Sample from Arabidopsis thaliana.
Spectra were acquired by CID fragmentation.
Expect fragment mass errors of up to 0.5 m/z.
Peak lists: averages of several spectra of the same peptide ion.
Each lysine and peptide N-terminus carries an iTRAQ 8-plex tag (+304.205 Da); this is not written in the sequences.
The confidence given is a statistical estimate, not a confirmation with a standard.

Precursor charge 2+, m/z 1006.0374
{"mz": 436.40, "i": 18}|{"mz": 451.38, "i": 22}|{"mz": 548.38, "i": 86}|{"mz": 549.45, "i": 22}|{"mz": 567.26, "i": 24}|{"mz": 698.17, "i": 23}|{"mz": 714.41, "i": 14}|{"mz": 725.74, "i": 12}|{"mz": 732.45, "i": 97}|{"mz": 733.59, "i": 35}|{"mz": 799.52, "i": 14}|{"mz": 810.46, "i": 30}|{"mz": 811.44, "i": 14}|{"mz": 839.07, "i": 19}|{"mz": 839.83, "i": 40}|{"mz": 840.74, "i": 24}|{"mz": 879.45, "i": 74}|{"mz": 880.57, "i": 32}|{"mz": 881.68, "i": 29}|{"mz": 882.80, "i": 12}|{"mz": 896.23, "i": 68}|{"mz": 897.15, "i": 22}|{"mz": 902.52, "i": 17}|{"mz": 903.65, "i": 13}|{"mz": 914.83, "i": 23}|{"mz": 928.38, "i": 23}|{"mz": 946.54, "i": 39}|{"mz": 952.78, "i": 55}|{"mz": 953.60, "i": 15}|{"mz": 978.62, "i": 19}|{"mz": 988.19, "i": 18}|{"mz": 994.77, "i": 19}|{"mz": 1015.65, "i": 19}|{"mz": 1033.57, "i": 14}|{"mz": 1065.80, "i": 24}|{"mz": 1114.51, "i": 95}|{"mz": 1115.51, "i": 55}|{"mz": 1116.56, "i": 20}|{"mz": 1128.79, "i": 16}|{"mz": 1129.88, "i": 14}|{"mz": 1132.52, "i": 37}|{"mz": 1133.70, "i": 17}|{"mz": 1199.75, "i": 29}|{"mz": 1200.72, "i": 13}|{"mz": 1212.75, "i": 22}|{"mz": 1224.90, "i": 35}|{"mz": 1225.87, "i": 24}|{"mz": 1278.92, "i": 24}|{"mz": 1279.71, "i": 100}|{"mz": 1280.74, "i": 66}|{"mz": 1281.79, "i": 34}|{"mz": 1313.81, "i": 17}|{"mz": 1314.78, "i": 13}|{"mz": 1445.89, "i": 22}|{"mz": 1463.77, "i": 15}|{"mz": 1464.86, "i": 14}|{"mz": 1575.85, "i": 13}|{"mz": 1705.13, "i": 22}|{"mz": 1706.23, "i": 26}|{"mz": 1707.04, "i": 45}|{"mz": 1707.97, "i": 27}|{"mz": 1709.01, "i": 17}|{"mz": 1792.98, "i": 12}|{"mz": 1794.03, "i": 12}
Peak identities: 451.38 -> y1; 548.38 -> y2; 732.45 -> y4; 879.45 -> y5; 978.62 -> y6; 1212.75 -> y8; 1313.81 -> y9; 1575.85 -> y11; 567.26 -> b2; 799.52 -> b4; 946.54 -> b5; 1033.57 -> b6; 1132.52 -> b7; 1279.71 -> b8; 1463.77 -> b10; 714.41 -> y4-H2O; 928.38 -> b5-H2O; 1114.51 -> b7-H2O; 549.45 -> y2 13C; 733.59 -> y4 13C; 880.57 -> y5 13C; 1115.51 -> b7-H2O 13C; 1133.70 -> b7 13C; 1280.74 -> b8 13C; 1314.78 -> y9 13C; 1464.86 -> b10 13C
Putative peptide: MMMTFSVFPSPK
Posterior probability: 99%
Close rivals: -
PTMs: only the fixed ones | Formula: C78[13C]14H147N19[15N]2O22S3 | Calculated mass: 2010.0602 Da | Backbone bonds with an ion: 10 of 11 | Residues the ladder does not order: P9-S10